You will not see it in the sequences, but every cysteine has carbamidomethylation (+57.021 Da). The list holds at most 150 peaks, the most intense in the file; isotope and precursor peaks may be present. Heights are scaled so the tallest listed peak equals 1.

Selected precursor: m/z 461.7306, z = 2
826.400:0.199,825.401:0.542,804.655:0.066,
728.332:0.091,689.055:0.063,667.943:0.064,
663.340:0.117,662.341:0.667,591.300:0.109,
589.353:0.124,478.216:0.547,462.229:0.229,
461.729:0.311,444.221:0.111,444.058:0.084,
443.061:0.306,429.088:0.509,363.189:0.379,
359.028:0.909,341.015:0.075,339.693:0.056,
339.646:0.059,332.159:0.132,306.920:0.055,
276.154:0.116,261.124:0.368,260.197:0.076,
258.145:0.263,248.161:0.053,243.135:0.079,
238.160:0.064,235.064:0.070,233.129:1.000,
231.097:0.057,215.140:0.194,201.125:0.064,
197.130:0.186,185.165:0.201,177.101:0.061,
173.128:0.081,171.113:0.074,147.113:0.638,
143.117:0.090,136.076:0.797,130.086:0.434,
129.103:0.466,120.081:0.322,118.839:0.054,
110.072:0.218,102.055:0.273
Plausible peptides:
* PYALN(+0.98)SEK (99%)
Mods: deamidation on N5
Explained intensity: 63%
Source protein: Secretogranin-2 (SCG2, P13521)
Residues: 134-141
Annotated peaks: y1 = 147.113; y2 = 276.154; y3 = 363.189; y4 = 478.216; y5 = 591.300; y6 = 662.341; y7 = 825.401; b2 = 261.124; b3 = 332.159; y1-H2O = 129.103; y1-NH3 = 130.086; y2-H2O = 258.145; y4-NH3^2 = 231.097; a2 = 233.129; prec^2 = 461.729; imm. E = 102.055; imm. Y = 136.076; prec^2 isotope = 462.229; y6 isotope = 663.340; y7 isotope = 826.400

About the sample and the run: The sample was taken from Homo sapiens. Sample details: material: colorectal tissue, microdissected cells (FFPE); clinical group: normal mucosa. For digestion, trypsin was used. The fragments were produced by HCD.